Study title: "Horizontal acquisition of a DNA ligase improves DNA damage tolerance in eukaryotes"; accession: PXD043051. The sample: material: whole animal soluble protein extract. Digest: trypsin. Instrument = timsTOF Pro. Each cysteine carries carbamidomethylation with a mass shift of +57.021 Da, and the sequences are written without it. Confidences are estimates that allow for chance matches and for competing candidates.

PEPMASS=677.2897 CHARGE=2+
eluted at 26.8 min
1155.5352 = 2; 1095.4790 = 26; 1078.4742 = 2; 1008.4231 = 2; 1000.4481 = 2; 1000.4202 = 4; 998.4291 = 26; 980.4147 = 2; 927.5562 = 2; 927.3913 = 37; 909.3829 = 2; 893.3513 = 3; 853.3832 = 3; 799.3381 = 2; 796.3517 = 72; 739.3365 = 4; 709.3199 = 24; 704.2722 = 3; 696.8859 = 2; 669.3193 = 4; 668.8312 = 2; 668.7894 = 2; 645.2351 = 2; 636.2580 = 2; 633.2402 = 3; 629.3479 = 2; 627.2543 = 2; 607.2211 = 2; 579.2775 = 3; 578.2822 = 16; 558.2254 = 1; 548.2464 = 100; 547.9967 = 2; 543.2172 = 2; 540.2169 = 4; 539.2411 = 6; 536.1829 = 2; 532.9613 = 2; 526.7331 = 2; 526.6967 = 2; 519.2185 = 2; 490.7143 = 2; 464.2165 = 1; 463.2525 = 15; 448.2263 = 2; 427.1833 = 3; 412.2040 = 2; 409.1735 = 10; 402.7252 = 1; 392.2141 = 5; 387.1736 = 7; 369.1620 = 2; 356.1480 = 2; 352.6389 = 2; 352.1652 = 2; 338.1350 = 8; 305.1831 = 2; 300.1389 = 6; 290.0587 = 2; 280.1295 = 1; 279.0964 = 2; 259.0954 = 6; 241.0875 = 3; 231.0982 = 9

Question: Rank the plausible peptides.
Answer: EEPAMSMDASTGK
Probability: 0.99

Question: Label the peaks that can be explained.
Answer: 305.18: y3, 392.21: y4, 463.25: y5, 578.28: y6, 709.32: y7, 796.35: y8, 927.39: y9, 998.43: y10, 1095.48: y11, 548.25: y11++, 259.10: b2, 356.15: b3, 427.18: b4, 558.23: b5, 909.38: y9-H2O, 980.41: y10-H2O, 490.71: y10-H2O++, 539.24: y11-H2O++, 338.14: b3-H2O, 409.17: b4-H2O, 540.22: b5-H2O, 231.10: a2, 300.14: internal PAM, 387.17: internal PAMS, 633.24: internal PAMSMD

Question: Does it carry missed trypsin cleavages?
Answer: The peptide contains none.

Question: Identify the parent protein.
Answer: Beta'-coat protein (B5AH80), residues 333 to 345; it is shared, with other genes numbering 19.